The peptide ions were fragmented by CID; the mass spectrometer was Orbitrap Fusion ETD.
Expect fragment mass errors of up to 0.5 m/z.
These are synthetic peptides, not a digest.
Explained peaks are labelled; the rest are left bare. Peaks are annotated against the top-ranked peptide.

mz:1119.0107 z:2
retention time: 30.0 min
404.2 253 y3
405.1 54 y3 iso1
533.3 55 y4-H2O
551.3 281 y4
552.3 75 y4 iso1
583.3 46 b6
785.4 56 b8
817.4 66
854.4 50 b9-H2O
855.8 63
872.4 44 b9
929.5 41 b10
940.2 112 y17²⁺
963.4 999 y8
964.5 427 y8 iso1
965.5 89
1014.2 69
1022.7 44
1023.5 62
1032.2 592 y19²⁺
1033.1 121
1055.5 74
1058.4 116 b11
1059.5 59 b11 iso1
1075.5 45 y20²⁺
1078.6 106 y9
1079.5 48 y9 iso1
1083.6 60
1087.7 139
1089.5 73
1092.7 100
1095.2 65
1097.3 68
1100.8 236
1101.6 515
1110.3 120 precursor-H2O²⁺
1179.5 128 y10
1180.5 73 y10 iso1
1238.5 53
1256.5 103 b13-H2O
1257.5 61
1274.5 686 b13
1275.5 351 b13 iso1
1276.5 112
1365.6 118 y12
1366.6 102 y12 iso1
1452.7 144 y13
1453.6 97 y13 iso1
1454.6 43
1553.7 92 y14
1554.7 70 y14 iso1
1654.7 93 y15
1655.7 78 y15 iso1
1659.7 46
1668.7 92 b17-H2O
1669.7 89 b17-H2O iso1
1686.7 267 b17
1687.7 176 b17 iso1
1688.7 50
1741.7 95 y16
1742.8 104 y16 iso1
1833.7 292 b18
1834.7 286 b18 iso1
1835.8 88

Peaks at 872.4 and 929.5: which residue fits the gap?
The residue mass of glycine (G) is 57.0, which matches the gap of 57.1.

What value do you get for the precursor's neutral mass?
2236.007 Da, where the mass equals 2 times (m/z − 1.00728).

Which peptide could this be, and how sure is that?
1. SSPSHSTTSGETDPTTIFPC[+57.0215]K - near certain

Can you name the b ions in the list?
b6, b8, b9, b10, b11, b13, b17 and b18.

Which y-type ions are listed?
y3, y4, y8, y9, y10, y12, y13, y14, y15, y16, y17, y19 and y20.

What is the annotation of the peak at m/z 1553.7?
The peak at m/z 1553.7 is assigned to y14, which represents the last 14 residues (TSGETDPTTIFPCK), charge 1+.